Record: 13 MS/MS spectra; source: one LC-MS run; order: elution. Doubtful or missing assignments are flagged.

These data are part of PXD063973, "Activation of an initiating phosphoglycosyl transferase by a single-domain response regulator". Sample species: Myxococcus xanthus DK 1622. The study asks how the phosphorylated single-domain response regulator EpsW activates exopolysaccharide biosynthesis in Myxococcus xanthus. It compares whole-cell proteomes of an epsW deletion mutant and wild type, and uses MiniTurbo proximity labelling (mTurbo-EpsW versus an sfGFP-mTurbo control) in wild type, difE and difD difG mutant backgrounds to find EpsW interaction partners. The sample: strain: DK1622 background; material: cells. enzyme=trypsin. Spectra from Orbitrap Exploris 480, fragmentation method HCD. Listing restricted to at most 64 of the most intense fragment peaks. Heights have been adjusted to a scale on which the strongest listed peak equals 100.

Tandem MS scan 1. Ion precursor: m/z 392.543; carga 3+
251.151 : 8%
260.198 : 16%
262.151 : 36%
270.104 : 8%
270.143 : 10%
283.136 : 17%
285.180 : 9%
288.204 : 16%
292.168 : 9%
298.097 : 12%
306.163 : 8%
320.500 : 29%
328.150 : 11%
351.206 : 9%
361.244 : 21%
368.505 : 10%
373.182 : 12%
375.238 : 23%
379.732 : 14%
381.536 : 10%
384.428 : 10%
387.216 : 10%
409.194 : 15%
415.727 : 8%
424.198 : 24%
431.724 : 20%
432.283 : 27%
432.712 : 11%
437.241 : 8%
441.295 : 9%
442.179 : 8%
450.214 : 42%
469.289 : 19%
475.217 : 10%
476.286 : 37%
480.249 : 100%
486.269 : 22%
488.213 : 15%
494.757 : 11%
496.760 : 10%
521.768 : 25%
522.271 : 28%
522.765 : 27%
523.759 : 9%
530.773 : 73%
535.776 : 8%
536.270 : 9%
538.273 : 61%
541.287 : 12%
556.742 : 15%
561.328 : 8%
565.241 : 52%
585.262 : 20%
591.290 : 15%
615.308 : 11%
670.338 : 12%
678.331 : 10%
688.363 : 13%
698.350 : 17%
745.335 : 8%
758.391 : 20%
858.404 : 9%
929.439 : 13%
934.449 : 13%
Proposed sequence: IKEEDEATLK [70%]
Matched peaks: 450.214 is b8-17^2+, 522.765 is y9-18^2+, 432.283 is y4, 361.244 is y3, 260.198 is y2, 934.449 is y8, 615.308 is b5, 561.328 is y5

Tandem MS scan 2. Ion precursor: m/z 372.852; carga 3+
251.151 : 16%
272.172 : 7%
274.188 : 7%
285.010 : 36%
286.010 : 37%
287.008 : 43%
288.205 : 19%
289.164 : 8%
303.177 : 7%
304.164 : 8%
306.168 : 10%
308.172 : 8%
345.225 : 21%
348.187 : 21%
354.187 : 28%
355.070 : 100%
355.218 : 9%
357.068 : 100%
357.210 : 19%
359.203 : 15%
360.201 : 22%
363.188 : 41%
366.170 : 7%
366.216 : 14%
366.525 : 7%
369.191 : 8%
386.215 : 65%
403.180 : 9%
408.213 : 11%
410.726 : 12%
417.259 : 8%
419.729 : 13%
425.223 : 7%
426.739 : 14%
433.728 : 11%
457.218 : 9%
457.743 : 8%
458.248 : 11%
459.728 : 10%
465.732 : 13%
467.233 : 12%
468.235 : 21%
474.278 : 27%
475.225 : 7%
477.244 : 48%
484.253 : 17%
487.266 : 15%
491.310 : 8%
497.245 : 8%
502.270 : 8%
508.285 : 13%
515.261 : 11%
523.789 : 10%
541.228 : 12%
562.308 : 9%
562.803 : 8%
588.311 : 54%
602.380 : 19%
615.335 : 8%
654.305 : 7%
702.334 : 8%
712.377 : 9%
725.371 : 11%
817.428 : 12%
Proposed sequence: YDLHTQSPR [99%]
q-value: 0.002; Taxon: Myxococcus xanthus; Cleavage: one end was not made by the enzyme; Order not fixed by the main ion series: P8-R9
Matched peaks: 588.311 is y5, 477.244 is y8^2+, 363.188 is y6^2+, 354.187 is y6-18^2+, 468.235 is y8-18^2+, 359.203 is y3, 487.266 is y4, 419.729 is y7^2+, 410.726 is y7-18^2+, 725.371 is y6, 272.172 is y2

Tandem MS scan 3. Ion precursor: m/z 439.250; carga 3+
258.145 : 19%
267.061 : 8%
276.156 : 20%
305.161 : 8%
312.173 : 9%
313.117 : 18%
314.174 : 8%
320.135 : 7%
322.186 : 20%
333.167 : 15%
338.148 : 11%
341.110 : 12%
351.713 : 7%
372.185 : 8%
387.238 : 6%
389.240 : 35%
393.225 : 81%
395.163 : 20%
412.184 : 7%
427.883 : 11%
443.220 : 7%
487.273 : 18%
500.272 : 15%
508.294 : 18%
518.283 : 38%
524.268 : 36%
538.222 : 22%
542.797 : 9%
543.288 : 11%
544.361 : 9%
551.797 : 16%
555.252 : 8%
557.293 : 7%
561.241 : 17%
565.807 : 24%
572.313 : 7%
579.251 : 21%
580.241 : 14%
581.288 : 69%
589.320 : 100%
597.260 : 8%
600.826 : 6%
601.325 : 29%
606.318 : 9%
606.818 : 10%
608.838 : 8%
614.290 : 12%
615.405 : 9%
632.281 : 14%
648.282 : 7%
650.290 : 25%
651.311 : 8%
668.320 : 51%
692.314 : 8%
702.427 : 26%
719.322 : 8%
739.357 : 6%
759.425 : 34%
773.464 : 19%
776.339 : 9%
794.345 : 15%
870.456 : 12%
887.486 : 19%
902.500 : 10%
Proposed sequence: VLEAEASAIQKR via the M+1 peak [90%]
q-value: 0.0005; Taxon: Myxococcus xanthus; Order not fixed by the main ion series: V1-L2, I9-R12
Matched peaks: 524.268 is b5-18, 702.427 is y6, 773.464 is y7, 487.273 is y9^2+, 551.797 is y10^2+, 543.288 is y10-17^2+, 902.500 is y8, 542.797 is y10-18^2+, 615.405 is y5, 544.361 is y4, 351.713 is y6^2+, 387.238 is y7^2+

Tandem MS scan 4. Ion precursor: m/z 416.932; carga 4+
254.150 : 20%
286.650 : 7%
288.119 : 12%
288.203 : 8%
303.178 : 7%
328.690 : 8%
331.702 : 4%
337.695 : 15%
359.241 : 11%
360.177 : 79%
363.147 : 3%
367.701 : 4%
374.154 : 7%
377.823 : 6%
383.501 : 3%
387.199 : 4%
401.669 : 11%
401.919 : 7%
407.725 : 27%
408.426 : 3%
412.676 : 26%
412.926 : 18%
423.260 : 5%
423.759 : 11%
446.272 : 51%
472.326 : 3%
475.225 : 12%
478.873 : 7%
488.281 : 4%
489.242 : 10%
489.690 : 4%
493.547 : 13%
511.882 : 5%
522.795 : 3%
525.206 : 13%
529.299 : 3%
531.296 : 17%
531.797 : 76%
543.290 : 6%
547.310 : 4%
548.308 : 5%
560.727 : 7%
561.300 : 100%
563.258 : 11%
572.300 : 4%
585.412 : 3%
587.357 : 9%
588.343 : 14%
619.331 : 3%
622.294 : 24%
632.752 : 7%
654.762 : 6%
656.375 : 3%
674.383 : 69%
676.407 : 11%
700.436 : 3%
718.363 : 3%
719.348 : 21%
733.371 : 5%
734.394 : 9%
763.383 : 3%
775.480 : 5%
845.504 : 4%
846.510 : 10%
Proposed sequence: WGISTAAEGQHGEQR with a calcium ion in place of two protons (+37.947 Da); the site is not settled [40%]
Matched peaks: 412.676 is precursor-17^4+, 412.926 is precursor-17^4+ 13C, 493.547 is y14^3+, 525.206 is y9^2+, 489.242 is y4, 303.178 is y2, 560.727 is y10^2+, 374.154 is y10^3+, 654.762 is y12^2+, 489.690 is y8^2+

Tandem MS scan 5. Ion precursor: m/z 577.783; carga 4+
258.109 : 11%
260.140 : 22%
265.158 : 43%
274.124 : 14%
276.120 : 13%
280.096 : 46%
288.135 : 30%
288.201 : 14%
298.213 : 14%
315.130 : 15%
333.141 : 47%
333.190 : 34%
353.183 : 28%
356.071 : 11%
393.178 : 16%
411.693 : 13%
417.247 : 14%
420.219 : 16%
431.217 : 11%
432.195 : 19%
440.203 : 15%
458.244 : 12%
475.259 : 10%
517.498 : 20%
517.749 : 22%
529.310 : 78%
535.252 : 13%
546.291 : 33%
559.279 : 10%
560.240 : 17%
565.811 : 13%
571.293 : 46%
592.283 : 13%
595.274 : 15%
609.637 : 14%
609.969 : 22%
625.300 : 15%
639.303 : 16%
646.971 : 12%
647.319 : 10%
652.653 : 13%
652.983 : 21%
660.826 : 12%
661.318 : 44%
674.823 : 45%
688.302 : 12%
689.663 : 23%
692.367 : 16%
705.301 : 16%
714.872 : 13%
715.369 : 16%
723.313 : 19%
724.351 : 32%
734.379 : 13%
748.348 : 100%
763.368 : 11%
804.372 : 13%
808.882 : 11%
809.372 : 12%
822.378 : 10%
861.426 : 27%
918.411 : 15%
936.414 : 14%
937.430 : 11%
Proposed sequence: YAQDKDKEAEVAVISDEELR [90%]
Order not fixed by the main ion series: Y1-E10, L19-R20
Matched peaks: 748.348 is y6, 674.823 is b12^2+, 661.318 is y5, 546.291 is y4, 724.351 is b13^2+, 861.426 is y7, 639.303 is b11^2+, 315.130 is internal AQD, 417.247 is y3, 288.201 is y2, 565.811 is y10^2+, 431.217 is y7^2+, 937.430 is b17-18^2+

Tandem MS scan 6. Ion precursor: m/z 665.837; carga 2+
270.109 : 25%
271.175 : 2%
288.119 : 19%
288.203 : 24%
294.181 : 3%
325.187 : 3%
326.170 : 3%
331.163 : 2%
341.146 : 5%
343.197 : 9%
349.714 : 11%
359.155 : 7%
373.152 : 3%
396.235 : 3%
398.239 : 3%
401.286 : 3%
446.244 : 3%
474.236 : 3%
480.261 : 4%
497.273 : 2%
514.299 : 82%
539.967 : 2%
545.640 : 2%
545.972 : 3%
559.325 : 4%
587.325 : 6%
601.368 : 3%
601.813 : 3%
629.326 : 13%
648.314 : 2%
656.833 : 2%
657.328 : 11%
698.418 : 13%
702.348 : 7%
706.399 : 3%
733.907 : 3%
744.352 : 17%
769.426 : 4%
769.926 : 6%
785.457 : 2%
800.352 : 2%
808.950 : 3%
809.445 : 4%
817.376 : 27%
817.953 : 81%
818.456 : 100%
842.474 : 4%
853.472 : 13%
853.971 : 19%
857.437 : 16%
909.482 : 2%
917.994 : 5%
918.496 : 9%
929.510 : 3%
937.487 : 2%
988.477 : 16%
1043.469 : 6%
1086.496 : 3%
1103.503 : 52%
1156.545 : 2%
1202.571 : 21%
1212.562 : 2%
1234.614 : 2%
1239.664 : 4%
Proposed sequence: KVDMLDDPELR [99%]
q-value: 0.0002; Cleavage: one end was not made by the enzyme; Order not fixed by the main ion series: P8-E9
Matched peaks: 514.299 is y4, 1103.503 is y9, 817.376 is b7, 288.203 is y2, 1202.571 is y10, 744.352 is y6, 857.437 is y7, 988.477 is y8, 629.326 is y5, 657.328 is precursor-17^2+, 343.197 is b3, 702.348 is b6, 1043.469 is b9, 587.325 is b5, 559.325 is a5, 474.236 is b4, 325.187 is b3-18, 446.244 is a4, 326.170 is b3-17, 497.273 is y4-17, 656.833 is precursor-18^2+, 271.175 is y2-17, 800.352 is b7-17, 1156.545 is b10

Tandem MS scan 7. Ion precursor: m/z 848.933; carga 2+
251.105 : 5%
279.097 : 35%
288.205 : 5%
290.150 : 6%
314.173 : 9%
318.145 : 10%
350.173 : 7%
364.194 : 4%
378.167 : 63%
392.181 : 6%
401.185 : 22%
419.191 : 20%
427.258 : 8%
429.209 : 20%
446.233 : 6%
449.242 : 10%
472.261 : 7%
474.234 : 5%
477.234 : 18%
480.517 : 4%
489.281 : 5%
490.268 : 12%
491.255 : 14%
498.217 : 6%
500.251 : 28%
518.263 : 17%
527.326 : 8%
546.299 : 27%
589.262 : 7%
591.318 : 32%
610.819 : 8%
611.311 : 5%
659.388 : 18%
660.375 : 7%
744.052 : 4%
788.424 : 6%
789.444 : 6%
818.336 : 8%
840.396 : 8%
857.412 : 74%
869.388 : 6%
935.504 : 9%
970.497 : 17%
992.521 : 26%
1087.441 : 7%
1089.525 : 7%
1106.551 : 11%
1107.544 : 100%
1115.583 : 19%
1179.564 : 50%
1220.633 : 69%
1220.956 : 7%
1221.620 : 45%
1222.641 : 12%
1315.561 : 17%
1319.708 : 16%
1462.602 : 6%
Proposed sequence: YDVVLN(+0.98)GFEIGGGSIR [99%]
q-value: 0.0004; Taxon: Myxococcus xanthus; Order not fixed by the main ion series: Y1-D2, G12-S14, I15-R16
Matched peaks: 1107.544 is y11, 1220.633 is y12, 378.167 is b3, 279.097 is b2, 546.299 is y6, 992.521 is y10, 477.234 is b4, 659.388 is y7, 1319.708 is y13, 449.242 is a4, 935.504 is y9, 314.173 is internal DVV, 610.819 is y12^2+, 427.258 is internal DVVL, 350.173 is a3, 1089.525 is y11-18, 788.424 is y8, 288.205 is y2, 489.281 is y5, 251.105 is a2

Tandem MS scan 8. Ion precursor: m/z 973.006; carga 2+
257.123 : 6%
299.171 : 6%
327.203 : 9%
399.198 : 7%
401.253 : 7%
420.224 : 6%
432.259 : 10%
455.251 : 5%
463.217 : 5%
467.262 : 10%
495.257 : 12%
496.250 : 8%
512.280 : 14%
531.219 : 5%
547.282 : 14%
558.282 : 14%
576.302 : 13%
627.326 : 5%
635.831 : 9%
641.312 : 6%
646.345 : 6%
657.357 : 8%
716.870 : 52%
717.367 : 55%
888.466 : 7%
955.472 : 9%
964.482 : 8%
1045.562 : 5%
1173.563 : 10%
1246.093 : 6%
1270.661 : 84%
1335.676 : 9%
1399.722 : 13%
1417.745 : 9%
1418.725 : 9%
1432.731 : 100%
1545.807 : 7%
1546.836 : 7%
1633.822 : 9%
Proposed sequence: GQAAALPPVSMQFAESALR via the M+1 peak [90%]
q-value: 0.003; Taxon: Myxococcus xanthus; Order not fixed by the main ion series: G1-A3, P8-F13, A14-R19
Matched peaks: 1432.731 is y13, 717.367 is y13^2+ 13C, 716.870 is y13^2+, 512.280 is b6, 558.282 is y5-17, 495.257 is b6-17, 327.203 is internal AAAL, 1335.676 is y12, 1545.807 is y14, 399.198 is b5, 646.345 is y6, 257.123 is b3

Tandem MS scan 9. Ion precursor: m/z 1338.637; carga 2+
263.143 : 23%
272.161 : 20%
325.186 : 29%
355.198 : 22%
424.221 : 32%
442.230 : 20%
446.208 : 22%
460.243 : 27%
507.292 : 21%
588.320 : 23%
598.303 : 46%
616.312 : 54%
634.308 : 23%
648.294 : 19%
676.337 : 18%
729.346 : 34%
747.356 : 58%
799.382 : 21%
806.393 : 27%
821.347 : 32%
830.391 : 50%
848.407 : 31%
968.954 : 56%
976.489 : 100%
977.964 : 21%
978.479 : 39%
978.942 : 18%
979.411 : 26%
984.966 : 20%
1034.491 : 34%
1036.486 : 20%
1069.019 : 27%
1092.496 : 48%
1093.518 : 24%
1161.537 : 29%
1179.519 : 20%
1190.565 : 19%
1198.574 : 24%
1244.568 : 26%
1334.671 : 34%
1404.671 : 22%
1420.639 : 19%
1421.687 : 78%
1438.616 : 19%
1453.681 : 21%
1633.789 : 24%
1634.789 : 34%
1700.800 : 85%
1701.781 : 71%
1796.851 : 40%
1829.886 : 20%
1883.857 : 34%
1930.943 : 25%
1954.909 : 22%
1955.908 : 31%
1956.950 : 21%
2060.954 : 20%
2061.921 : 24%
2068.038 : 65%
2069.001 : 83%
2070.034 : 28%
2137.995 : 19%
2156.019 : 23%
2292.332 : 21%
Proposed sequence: VATAC(+57.02)LMTKPGGFSPDYSALSTASLM [99%]
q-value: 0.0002; Taxon: Myxococcus xanthus; Cleavage: one end was not made by the enzyme; Order not fixed by the main ion series: V1-T3, A4-L6, P10-F13, P15-D16, S21-S24, L25-M26
Matched peaks: 976.489 is b9, 1700.800 is y17, 1421.687 is b14, 747.356 is b7, 968.954 is b19-18^2+, 616.312 is b6, 830.391 is b8-18, 598.303 is b6-18, 1796.851 is b17, 1334.671 is b13, 1883.857 is b18, 1634.789 is b16 13C, 729.346 is b7-18, 1034.491 is b20^2+, 1955.908 is b19 13C, 848.407 is b8, 325.186 is b4-18, 1069.019 is b21-18^2+, 1244.568 is y24-18^2+, 1198.574 is b24-18^2+, 1633.789 is b16, 2156.019 is y21-18, 588.320 is a6, 263.143 is y2, 1404.671 is b14-17, 446.208 is internal TAC(+57.02)L, 1954.909 is b19, 977.964 is b19^2+, 272.161 is b3, 2060.954 is y20, 2137.995 is b21-17

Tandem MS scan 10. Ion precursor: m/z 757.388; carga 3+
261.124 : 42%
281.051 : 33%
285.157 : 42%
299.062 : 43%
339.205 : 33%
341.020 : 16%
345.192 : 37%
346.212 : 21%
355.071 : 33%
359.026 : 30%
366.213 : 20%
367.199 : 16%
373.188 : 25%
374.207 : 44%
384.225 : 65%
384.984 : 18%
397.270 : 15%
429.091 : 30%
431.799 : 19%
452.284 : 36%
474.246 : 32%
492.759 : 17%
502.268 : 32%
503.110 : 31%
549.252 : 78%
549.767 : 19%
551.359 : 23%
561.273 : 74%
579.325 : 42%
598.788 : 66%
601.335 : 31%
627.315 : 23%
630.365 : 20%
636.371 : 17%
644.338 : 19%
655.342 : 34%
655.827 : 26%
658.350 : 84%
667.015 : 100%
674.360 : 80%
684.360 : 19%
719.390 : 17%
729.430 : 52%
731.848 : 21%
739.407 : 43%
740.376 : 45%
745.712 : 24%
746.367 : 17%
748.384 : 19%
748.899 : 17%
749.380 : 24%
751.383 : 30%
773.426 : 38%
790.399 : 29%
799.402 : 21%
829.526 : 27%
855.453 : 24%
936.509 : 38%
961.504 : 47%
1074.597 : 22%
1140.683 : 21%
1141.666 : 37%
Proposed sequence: VGDPQQHALEVLSTVLSGQGGR with a sodium ion in place of a proton (+21.982 Da); the site is not settled [40%]
Matched peaks: 667.015 is y19^3+, 674.360 is y7, 549.252 is b10^2+, 561.273 is y6, 598.788 is b11^2+, 961.504 is y10, 740.376 is b14-18^2+, 773.426 is y8, 655.342 is b12^2+, 474.246 is y5, 751.383 is precursor-18^3+, 790.399 is b15-17^2+, 855.453 is b16^2+, 749.380 is b14^2+, 1074.597 is y11, 719.390 is y14^2+

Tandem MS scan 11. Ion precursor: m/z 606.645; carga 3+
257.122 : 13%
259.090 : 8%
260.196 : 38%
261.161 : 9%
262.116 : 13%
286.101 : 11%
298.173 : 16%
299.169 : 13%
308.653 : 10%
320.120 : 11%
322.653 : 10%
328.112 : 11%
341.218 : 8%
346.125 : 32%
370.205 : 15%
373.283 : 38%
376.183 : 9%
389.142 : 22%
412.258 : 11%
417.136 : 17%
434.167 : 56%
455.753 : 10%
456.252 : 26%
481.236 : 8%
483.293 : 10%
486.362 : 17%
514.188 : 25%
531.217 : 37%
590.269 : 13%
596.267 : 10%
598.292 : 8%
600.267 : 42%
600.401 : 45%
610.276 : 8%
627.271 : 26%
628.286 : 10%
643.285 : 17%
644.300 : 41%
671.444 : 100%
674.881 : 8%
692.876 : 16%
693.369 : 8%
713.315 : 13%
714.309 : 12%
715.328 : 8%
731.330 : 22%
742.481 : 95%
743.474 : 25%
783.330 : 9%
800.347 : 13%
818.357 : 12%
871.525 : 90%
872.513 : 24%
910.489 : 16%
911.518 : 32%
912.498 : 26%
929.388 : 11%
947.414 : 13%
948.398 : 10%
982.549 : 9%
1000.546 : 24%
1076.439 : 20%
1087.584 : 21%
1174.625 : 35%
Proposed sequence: N(+0.98)GFNPLSSEEAANILIK [95%]
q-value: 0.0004; Taxon: Myxococcus xanthus; Order not fixed by the main ion series: N1-F3, I16-K17
Matched peaks: 671.444 is y6, 742.481 is y7, 871.525 is y8, 434.167 is b4, 600.401 is y5, 644.300 is b6, 260.196 is y2, 373.283 is y3, 531.217 is b5, 1174.625 is y11, 346.125 is internal SEE, 627.271 is b6-17, 514.188 is b5-17, 1000.546 is y9, 731.330 is b7, 1087.584 is y10, 1076.439 is b10, 486.362 is y4, 643.285 is internal PLSSEE, 417.136 is b4-17, 692.876 is y13^2+, 298.173 is internal PLS, 370.205 is internal AANI, 713.315 is b7-18, 800.347 is b8-18, 947.414 is b9, 299.169 is internal ANI, 262.116 is internal FN, 257.122 is internal AAN, 818.357 is b8, 714.309 is b7-17, 929.388 is b9-18, 328.112 is internal SEE-18, 320.120 is b3, 982.549 is y9-18, 341.218 is internal NIL, 259.090 is internal EE

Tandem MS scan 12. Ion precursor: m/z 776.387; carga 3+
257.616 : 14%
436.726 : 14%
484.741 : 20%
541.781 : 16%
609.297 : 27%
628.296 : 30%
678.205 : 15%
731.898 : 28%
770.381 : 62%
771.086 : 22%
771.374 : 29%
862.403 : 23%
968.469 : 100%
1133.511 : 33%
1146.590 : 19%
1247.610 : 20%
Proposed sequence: TSEPNVYAVGDIIPTPMLAHMA [60%]
Matched peaks: 968.469 is y9, 770.381 is y7, 1133.511 is b11, 628.296 is b6, 862.403 is b8, 484.741 is y9^2+

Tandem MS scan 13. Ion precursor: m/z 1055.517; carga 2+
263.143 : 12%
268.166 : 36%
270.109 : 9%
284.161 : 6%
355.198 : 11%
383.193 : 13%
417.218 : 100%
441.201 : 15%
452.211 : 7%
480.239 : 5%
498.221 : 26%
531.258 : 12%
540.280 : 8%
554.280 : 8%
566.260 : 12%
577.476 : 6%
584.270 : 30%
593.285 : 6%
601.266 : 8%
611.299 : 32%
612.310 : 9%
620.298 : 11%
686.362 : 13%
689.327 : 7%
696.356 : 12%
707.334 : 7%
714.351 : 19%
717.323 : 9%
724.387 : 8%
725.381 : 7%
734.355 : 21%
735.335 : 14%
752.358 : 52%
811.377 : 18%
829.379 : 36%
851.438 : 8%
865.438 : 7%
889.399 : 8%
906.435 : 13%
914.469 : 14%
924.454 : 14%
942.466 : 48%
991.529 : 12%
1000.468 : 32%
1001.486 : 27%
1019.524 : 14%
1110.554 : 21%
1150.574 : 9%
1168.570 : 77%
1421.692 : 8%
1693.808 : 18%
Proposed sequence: SMIGPDIDIPAPDVGTNPGIM [90%]
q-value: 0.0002; Taxon: Myxococcus xanthus; Cleavage: one end was not made by the enzyme; Order not fixed by the main ion series: S1-D6, P10-A11, P12-V14, G15-T16, P18-G19, I20-M21
Matched peaks: 417.218 is y4, 1168.570 is y12, 942.466 is b9, 829.379 is b8, 268.166 is internal IGP, 1000.468 is y10, 584.270 is internal PDVGTN, 1110.554 is b11, 714.351 is b7, 811.377 is b8-18, 1693.808 is b17, 441.201 is internal PDID, 914.469 is a9, 924.454 is b9-18, 383.193 is internal IGPD, 531.258 is y5, 263.143 is y2, 270.109 is internal GPD, 554.280 is internal PDIDI, 601.266 is b6, 1421.692 is b14, 689.327 is y7